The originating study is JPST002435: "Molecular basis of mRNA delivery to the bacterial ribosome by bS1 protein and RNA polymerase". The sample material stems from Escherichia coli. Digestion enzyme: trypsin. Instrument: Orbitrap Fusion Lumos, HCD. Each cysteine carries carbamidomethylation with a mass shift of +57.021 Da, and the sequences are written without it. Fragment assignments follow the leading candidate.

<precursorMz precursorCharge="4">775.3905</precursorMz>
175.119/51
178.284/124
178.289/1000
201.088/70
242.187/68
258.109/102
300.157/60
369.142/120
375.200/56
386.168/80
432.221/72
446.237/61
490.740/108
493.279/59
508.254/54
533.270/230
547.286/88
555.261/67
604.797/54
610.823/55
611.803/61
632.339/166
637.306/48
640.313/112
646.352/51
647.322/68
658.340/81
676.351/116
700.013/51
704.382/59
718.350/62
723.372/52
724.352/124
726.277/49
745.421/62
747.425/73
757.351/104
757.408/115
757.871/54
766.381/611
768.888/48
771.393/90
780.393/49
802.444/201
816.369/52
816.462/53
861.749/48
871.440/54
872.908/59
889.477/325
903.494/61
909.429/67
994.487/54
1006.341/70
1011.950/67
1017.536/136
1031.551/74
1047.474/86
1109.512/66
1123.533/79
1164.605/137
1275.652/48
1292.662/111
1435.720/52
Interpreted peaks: 175.119 y1 | 432.221 y4 | 533.270 y5 | 632.339 y6 | 745.421 y7 | 802.444 y8 | 889.477 y9 | 1017.536 y10 | 1164.605 y11 | 1292.662 y12 | 1435.720 y13 | 493.279 b4 | 780.393 b7 | 909.429 b8 | 490.740 b9²⁺ | 1109.512 b10 | 555.261 b10²⁺ | 604.797 b11²⁺ | 640.313 b12²⁺ | 258.109 int AGE | 300.157 int AEV
Top candidate: HEIISEAEAEVAE[Methyl]IQE[Methyl]QFQSGLVTAGER
Conf.: likely, 65%
Alternatives: HEIISEAEAE[Methyl]VAEIQE[Methyl]QFQSGLVTAGER (unlikely, 10%); something else (unlikely, 25%)
Same sequence; the site is what is uncertain.